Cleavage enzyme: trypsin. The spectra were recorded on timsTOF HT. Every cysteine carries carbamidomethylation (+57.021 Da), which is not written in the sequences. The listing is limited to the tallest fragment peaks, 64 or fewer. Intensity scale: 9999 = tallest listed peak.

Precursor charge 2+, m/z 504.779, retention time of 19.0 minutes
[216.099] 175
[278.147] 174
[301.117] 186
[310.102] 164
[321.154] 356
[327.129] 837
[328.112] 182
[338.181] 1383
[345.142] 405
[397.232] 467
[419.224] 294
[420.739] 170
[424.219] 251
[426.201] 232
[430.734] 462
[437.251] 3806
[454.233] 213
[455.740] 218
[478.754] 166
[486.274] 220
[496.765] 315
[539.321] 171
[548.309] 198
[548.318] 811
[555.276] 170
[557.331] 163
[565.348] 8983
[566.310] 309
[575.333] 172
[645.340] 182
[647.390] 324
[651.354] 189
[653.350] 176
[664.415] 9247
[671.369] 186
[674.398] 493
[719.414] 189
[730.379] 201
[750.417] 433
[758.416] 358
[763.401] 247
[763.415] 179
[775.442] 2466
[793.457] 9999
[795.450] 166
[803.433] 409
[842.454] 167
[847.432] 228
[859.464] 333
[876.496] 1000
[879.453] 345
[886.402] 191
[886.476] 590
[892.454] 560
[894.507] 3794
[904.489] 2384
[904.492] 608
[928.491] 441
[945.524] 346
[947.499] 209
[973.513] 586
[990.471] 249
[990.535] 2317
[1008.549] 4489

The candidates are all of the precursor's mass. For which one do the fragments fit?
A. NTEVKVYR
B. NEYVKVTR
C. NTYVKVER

(A)

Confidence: 0.99
Ion assignments:
b2: 216.099
b5-NH3 2+: 278.147
y2-NH3: 321.154
b3-H2O: 327.129
b3-NH3: 328.112
y2: 338.181
b3: 345.142
y6 2+: 397.232
b4-H2O: 426.201
y3: 437.251
y4-NH3: 548.318
b5-NH3: 555.276
y4: 565.348
y5-NH3: 647.390
y5: 664.415
b6: 671.369
y6-H2O: 775.442
y6: 793.457
y7-H2O: 876.496
y7: 894.507
precursor: 1008.549